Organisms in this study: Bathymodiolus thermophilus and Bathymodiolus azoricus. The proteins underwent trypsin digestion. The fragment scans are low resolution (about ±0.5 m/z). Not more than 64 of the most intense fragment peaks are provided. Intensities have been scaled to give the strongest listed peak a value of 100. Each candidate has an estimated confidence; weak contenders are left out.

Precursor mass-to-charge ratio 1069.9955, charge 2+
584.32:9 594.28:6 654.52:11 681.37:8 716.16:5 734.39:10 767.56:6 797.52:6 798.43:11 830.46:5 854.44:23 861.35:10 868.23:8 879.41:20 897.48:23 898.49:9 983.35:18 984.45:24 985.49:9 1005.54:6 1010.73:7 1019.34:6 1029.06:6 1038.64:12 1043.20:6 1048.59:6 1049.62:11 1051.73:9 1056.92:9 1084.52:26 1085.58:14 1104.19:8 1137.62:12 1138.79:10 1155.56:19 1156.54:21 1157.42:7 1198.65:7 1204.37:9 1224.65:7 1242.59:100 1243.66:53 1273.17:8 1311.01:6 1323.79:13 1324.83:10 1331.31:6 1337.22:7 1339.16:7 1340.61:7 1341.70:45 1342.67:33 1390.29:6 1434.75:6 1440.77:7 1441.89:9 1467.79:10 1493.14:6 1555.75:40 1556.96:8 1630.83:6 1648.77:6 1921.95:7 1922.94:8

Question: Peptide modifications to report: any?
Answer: Yes, the peptide carries oxidation on M3.

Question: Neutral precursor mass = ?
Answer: Computed: 2137.976 Da. Method: (m/z − 1.00728) × 2.

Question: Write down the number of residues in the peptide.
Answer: Number of residues: 20.

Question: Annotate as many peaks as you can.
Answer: 767.56 y7, 854.44 y8, 1084.52 y10, 1155.56 y11, 1242.59 y12, 1341.70 y13, 1440.77 y14, 1555.75 y15, 584.32 b5, 798.43 b7, 897.48 b8, 984.45 b9, 1156.54 b11, 1648.77 b15, 1921.95 b18, 1137.62 y11-H2O, 1224.65 y12-H2O, 681.37 b6-H2O, 879.41 b8-H2O, 1630.83 b15-H2O, 983.35 y9 or y18^2, 898.49 b8+i, 985.49 b9+i, 1085.58 y10+i, 1138.79 y11-H2O+i, 1157.42 b11+i, 1243.66 y12+i, 1342.67 y13+i, 1922.94 b18+i

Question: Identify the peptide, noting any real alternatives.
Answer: SSM(ox)YVDVVSATESLYSGEAK
Confidence: confident

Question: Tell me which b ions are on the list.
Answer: b5, b7, b8, b9, b11, b15 and b18.

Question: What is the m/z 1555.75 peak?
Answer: The ion y15 accounts for m/z 1555.75: the last 15 residues (DVVSATESLYSGEAK), charge 1+.

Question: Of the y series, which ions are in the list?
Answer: y7, y8, y10, y11, y12, y13, y14 and y15.

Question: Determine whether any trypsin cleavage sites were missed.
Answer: The peptide contains none.